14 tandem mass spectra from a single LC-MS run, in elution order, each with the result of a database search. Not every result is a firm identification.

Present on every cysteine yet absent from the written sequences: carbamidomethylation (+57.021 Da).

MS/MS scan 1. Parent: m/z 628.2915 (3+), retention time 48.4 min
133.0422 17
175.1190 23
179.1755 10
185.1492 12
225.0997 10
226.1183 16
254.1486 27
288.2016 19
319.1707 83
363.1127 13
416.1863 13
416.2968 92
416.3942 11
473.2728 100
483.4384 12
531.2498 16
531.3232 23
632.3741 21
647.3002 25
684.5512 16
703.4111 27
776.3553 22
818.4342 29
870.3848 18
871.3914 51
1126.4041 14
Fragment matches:
y3 416.2968
y4 531.3232
y5 632.3741
y6 703.4111
y7 818.4342
b7 776.3553
imm. C(cam) 133.0422
Ranked matches:
#1 KPSNYGECEDATDIRK [90%]

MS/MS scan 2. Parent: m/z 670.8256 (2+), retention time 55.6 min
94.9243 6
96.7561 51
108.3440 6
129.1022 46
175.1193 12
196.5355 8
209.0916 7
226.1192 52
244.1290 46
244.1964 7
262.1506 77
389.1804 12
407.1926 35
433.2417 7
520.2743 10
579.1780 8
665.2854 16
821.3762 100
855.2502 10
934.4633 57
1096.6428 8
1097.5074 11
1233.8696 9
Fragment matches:
y1 175.1193
y2 262.1506
y6 665.2854
y8 821.3762
y9 934.4633
b2 244.1290
b3 407.1926
b4 520.2743
b2-18 226.1192
b3-18 389.1804
int. YIGV 433.2417
Ranked matches:
#1 DKYIGVSSNDSR [99%]

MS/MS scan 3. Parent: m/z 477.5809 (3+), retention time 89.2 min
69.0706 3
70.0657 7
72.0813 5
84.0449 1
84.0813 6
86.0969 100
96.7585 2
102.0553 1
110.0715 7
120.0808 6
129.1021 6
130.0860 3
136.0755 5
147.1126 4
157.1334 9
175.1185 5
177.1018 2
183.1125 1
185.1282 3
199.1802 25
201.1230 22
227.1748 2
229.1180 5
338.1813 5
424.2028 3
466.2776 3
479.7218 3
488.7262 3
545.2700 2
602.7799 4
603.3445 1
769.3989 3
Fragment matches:
y1 175.1185
y2 338.1813
y3 466.2776
y4 603.3445
y6^2 424.2028
y7^2 488.7262
y8^2 545.2700
y9^2 602.7799
b2 227.1748
y7-18^2 479.7218
a2 199.1802
int. ID-28 201.1230
int. ID 229.1180
imm. E-18 84.0449
imm. K-17 84.0813
imm. L/I 86.0969
imm. E 102.0553
imm. H 110.0715
imm. Y 136.0755
Ranked matches:
#1 LIDIEDEHKYR [99%]

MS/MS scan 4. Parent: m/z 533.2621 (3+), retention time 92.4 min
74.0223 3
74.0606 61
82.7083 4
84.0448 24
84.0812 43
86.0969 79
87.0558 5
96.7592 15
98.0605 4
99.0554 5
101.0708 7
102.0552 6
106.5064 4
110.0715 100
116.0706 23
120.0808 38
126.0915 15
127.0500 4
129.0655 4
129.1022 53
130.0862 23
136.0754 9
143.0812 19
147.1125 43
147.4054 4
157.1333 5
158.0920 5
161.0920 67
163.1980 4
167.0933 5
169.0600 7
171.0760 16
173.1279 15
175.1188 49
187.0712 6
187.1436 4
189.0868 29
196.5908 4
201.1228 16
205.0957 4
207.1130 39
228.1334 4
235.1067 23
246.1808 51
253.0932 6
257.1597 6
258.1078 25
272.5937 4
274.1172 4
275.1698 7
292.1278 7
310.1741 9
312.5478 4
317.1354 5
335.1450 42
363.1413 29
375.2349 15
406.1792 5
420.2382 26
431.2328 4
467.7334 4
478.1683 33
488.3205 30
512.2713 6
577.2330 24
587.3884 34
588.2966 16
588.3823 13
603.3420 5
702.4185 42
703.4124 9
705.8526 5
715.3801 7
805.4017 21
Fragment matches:
y1 147.1125
y1^2 74.0606
y2 246.1808
y5 603.3420
y7 805.4017
y11^2 588.2966
b2 189.0868
y1-18 129.1022
y1-17 130.0862
b2-18 171.0760
b3-18 258.1078
a2 161.0920
int. SFG-18 274.1172
int. SFG 292.1278
imm. E-18 84.0448
imm. K-17 84.0812
imm. L/I 86.0969
imm. N 87.0558
imm. E 102.0552
imm. F 120.0808
Ranked matches:
#1 TSSFGEALSDNKDVK [90%]

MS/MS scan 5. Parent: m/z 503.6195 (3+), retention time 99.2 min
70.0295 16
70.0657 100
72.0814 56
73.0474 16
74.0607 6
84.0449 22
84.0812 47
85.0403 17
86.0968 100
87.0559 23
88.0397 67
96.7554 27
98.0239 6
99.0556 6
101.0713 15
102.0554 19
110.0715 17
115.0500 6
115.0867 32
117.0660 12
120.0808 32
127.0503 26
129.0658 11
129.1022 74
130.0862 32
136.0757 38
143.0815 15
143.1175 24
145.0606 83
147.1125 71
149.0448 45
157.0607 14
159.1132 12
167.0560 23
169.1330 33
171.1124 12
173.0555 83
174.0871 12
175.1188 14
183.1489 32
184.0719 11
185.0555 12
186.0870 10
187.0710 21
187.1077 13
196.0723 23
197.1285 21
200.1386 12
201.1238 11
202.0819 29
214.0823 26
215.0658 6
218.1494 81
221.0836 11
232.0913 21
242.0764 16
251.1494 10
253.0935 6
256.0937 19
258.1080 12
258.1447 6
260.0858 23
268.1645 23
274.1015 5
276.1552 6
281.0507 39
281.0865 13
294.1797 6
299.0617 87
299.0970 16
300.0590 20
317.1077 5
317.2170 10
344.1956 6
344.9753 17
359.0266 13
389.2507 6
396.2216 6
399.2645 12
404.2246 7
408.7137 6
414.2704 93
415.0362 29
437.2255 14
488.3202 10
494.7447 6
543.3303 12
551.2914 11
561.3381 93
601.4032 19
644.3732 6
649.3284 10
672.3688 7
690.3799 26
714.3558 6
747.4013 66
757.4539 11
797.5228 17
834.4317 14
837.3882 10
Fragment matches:
y1 147.1125
y1^2 74.0607
y3 389.2507
y4 488.3202
y5 601.4032
y7 797.5228
y7^2 399.2645
b2 202.0819
b3 317.1077
y1-18 129.1022
y1-17 130.0862
b2-18 184.0719
b2-17 185.0555
b3-18 299.0970
a1 87.0559
a2 174.0871
int. PIG 268.1645
int. PIGQ 396.2216
imm. P 70.0657
imm. V 72.0814
imm. Q-17 84.0449
imm. K-17 84.0812
imm. L/I 86.0968
imm. D 88.0397
imm. Q 101.0713
Ranked matches:
#1 NSDPIGQPVIVNKK [99%]

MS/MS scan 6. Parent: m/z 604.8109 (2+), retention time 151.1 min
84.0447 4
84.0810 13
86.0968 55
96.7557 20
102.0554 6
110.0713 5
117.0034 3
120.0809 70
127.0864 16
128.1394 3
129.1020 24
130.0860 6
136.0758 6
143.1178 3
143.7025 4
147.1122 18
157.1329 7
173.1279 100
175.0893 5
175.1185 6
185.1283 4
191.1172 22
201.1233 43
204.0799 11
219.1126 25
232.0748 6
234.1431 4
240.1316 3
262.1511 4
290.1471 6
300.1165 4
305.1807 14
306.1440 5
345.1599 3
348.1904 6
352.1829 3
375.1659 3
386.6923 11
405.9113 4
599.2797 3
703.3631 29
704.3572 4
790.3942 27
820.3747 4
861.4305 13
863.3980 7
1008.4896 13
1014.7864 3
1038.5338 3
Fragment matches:
y1 147.1122
y3 305.1807
y7 703.3631
y7^2 352.1829
y8 790.3942
y9 861.4305
y10 1008.4896
b2 201.1233
b3 348.1904
y1-18 129.1020
y1-17 130.0860
y8-18^2 386.6923
a2 173.1279
int. FA-28 191.1172
int. FA 219.1126
int. SPD 300.1165
int. FAS 306.1440
imm. K-17 84.0810
imm. L/I 86.0968
imm. F 120.0809
Ranked matches:
#1 SIFASPDSVTGK [99%]

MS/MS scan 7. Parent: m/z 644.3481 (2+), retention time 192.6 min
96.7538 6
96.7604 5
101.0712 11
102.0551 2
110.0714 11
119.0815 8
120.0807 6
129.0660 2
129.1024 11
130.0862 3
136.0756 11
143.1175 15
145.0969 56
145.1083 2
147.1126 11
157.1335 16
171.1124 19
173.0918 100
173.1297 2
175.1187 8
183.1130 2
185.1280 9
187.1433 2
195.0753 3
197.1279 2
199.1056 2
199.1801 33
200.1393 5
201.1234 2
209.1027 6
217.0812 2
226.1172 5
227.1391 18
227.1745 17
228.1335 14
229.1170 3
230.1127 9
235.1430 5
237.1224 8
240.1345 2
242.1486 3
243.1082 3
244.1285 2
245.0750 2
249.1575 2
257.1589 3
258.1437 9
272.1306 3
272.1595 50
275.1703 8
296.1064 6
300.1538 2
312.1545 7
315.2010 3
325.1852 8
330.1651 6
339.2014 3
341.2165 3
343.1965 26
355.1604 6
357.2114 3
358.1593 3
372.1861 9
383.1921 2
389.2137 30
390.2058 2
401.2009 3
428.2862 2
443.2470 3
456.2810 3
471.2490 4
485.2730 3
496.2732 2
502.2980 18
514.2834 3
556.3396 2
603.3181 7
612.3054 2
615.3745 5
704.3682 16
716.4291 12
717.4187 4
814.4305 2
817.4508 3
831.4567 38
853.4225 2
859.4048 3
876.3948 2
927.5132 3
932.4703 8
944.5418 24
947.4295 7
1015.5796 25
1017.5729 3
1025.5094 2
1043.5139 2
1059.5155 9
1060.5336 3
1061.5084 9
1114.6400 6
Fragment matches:
y1 175.1187
y6 603.3181
y7 704.3682
y8 817.4508
y9 932.4703
y10 1061.5084
b2 227.1745
b4 471.2490
y10-18 1043.5139
a2 199.1801
a4 443.2470
imm. E 102.0551
Ranked matches:
#1 LLEDITGNSLGR [90%]

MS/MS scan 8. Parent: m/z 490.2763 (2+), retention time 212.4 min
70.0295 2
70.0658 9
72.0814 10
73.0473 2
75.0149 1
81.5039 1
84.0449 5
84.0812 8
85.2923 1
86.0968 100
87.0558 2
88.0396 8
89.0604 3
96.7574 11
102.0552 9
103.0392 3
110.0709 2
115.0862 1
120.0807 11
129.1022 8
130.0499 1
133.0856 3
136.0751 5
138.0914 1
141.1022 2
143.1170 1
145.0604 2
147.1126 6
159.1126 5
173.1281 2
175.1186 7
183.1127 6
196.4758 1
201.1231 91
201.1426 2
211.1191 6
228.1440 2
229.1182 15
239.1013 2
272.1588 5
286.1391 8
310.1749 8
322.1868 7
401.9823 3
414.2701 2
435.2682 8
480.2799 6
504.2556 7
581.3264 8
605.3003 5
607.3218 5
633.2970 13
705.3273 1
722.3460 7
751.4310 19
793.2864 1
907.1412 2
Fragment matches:
y1 147.1126
y2 310.1749
y4 480.2799
y5 581.3264
y7 751.4310
b2 229.1182
b3 286.1391
y1-18 129.1022
a1 88.0396
a2 201.1231
int. GLT 272.1588
imm. K-17 84.0812
imm. L/I 86.0968
imm. Y 136.0751
Ranked matches:
#1 DLGLTGLYK [99%]

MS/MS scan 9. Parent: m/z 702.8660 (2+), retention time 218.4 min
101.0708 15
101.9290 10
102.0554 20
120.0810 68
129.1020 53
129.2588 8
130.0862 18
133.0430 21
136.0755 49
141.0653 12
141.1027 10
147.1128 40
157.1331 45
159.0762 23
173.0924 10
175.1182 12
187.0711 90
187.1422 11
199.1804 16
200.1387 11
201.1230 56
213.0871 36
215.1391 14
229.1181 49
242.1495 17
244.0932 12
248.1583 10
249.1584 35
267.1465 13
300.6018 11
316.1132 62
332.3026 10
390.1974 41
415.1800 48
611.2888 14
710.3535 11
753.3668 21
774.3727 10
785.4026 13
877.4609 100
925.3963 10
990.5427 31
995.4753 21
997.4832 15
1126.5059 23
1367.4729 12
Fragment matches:
y1 147.1128
y7 877.4609
y8 990.5427
b2 187.0711
b3 316.1132
b4 415.1800
y1-18 129.1020
y1-17 130.0862
a2 159.0762
imm. E 102.0554
imm. Y 136.0755
Ranked matches:
#1 GEEVIPYEEVIK [90%]
Probably mixed in: RPNQDVTAEDLITYVNEK/3 at m/z 702.36, with y3 390.1974, b5 611.2888, b6 710.3535, b10 1126.5059

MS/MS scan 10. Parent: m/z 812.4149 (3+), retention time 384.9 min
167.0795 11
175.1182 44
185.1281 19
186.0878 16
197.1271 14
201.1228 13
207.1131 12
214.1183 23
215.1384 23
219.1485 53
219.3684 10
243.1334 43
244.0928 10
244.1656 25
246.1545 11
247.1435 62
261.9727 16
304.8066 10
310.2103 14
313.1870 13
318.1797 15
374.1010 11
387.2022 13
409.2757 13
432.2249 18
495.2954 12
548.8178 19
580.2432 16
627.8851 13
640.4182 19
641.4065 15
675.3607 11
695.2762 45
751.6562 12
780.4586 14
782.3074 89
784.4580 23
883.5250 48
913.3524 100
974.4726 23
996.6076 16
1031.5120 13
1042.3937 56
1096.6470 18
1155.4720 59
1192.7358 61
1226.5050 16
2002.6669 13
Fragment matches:
y1 175.1182
y2 246.1545
y5 580.2432
y6 695.2762
y7 782.3074
y8 913.3524
y9 1042.3937
y10 1155.4720
y11 1226.5050
b11 1096.6470
b11^2 548.8178
b5-18^2 219.1485
b8-18 780.4586
int. LA 185.1281
int. GQ 186.0878
int. IT-18 197.1271
int. VGG 214.1183
int. IT 215.1384
int. EI 243.1334
int. GGE 244.0928
int. QLA 313.1870
Ranked matches:
#1 KIVGGEITLGQLALEMSDCSSAR [90%]

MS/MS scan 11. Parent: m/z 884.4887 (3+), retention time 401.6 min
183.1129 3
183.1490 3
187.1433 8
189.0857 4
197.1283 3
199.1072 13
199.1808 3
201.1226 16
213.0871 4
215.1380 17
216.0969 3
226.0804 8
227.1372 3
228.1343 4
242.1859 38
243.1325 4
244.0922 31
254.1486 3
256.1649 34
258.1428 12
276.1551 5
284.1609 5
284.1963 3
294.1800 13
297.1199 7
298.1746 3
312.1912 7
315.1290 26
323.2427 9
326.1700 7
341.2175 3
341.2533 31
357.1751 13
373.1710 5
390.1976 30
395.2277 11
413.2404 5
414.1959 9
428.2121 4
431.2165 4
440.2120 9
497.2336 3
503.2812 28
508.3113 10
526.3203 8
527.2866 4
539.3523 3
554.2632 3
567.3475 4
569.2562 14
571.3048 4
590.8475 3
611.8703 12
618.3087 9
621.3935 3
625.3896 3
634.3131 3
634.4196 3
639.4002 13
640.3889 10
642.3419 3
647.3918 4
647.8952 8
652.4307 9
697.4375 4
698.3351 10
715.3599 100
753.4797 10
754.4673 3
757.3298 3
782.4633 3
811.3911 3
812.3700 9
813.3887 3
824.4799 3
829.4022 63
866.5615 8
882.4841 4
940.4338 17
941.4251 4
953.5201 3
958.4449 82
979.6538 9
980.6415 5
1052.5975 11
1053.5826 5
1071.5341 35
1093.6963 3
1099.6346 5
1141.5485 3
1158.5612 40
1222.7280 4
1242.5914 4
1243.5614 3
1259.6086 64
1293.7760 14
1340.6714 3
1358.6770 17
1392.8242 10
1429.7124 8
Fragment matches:
y2 276.1551
y3 390.1976
y4 503.2812
y5 618.3087
y6 715.3599
y7 829.4022
y8 958.4449
y9 1071.5341
y10 1158.5612
y11 1259.6086
y12 1358.6770
y13 1429.7124
b2 242.1859
b3 341.2533
b5 539.3523
b7 753.4797
b8 866.5615
b9 979.6538
b10 1093.6963
b11 1222.7280
b11^2 611.8703
b12 1293.7760
b12^2 647.3918
y2-18 258.1428
y3-17 373.1710
y6-17 698.3351
y7-18 811.3911
y7-17 812.3700
y8-18 940.4338
y8-17 941.4251
y11-17 1242.5914
y12-18 1340.6714
b3-18 323.2427
int. VT-18 183.1129
int. TI-28 187.1433
int. TS 189.0857
int. VP 197.1283
int. PT 199.1072
int. VT 201.1226
int. PD 213.0871
int. TI 215.1380
int. NE-28 216.0969
int. NE-18 226.0804
int. IN 228.1343
int. LE 243.1325
int. NE 244.0922
int. PTI-18 294.1800
int. NEA-18 297.1199
int. VPT 298.1746
int. PTI 312.1912
int. NEA 315.1290
int. PDL 326.1700
int. LIN 341.2175
int. INE 357.1751
int. PTIT 413.2404
int. NEAV 414.1959
int. INEA 428.2121
int. NPDL 440.2120
int. PTITL 526.3203
int. PDLNE 569.2562
Ranked matches:
#1 IKVPTITLINEAVTSLENPDLNEK [99%]

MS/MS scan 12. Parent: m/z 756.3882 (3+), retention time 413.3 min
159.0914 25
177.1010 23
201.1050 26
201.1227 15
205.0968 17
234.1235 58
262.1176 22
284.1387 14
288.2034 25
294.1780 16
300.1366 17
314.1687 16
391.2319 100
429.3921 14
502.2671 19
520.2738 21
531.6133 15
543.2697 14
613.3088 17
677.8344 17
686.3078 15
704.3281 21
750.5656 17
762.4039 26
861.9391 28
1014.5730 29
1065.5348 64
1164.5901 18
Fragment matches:
y2 294.1780
y3 391.2319
y4 520.2738
y10 1164.5901
b2 262.1176
y4-18 502.2671
b7-17 704.3281
a2 234.1235
int. FG-28 177.1010
int. IS 201.1227
int. FG 205.0968
int. PW 284.1387
int. EAL 314.1687
imm. W 159.0914
Ranked matches:
#1 NFGTTISPWVVTMEALEPFK [90%]

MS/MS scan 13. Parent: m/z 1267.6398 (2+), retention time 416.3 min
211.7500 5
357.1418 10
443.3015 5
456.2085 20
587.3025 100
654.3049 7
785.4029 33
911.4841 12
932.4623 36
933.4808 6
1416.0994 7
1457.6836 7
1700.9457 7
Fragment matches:
y6 587.3025
y8 785.4029
y9 932.4623
b8 911.4841
int. PGSD 357.1418
int. PGSDV 456.2085
Ranked matches:
#1 IQQLAEEVLEFSSQFPTPGSDVI [60%]

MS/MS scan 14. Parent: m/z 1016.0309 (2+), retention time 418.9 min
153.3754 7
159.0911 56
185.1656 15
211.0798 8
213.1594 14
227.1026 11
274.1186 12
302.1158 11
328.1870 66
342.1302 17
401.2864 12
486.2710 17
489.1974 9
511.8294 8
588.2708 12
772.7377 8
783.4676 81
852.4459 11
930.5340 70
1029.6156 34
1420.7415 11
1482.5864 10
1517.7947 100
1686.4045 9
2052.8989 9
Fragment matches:
y3 401.2864
y7 783.4676
y8 930.5340
y9 1029.6156
y12 1420.7415
y13 1517.7947
y14^2 852.4459
b2 213.1594
b3 328.1870
a2 185.1656
int. PE 227.1026
int. DW-28 274.1186
int. DW 302.1158
int. PED 342.1302
int. PEDF 489.1974
imm. W 159.0911
Ranked matches:
#1 VLDWPEDFVFPGLDILR [99%]

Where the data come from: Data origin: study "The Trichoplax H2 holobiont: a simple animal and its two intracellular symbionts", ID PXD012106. Sample from Trichoplax sp. H2. Sample conditions: material: whole animals. Digestion enzyme: trypsin. Peptides were fragmented with HCD and the spectra were recorded on Q Exactive.